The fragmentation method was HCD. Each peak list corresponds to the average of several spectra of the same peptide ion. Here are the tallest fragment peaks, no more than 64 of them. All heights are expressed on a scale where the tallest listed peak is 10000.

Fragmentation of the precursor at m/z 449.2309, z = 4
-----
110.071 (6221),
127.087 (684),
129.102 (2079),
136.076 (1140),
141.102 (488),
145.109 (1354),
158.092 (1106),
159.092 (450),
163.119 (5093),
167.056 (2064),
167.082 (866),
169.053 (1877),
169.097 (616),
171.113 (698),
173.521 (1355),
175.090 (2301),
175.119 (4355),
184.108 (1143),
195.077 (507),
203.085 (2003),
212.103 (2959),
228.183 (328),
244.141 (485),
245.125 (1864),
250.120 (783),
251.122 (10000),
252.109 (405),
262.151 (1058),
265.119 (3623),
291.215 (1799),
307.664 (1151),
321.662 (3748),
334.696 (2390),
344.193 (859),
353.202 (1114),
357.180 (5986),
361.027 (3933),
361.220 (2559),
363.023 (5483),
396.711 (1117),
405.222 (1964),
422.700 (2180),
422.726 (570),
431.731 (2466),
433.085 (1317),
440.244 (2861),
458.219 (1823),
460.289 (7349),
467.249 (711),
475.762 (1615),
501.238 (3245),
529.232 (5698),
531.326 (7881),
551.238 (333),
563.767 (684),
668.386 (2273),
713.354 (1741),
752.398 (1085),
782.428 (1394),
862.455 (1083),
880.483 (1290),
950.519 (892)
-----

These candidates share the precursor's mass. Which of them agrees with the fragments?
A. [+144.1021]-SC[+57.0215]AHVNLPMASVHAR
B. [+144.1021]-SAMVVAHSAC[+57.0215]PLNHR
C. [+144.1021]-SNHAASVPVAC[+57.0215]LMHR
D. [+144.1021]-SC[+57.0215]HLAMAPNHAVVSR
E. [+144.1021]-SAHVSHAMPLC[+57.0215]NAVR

Answer D: [+144.1021]-SC[+57.0215]HLAMAPNHAVVSR. The number of matched b and y ions is 1 for A, 1 for B, 1 for C, 19 for D and 2 for E.

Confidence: very high, 99%
Fragment annotation:
ion	m/z
y1 +R	175.119
y2 +S	262.151
y3 +V	361.220
y4 +V	460.289
y5 +A	531.326
y6 +H	668.386
y6 2+	334.696
y7 +N	782.428
y8 2+ +P	440.244
y9 +A	950.519
y9 2+	475.762
b3 +[+144.1021]-SC[+57.0215]H	529.232
b3 2+	265.119
b4 2+ +L	321.662
b5 +A	713.354
b5 2+	357.180
b6 2+ +M	422.700
b7 2+ +A	458.219
b9 2+ +PN	563.767
y1-NH3	158.092
y2-H2O	244.141
y2-NH3	245.125
y3-NH3	344.193
y8-NH3	862.455
y8-NH3 2+	431.731
y9-NH3 2+	467.249
a3	501.238
internal-AP-CO	141.102
internal-AP	169.097
internal-AV	171.113
internal-AM-CO	175.090
internal-PN-CO	184.108
internal-AM	203.085
internal-PN	212.103
internal-NH	252.109
immonium H	110.071
intact tag	145.109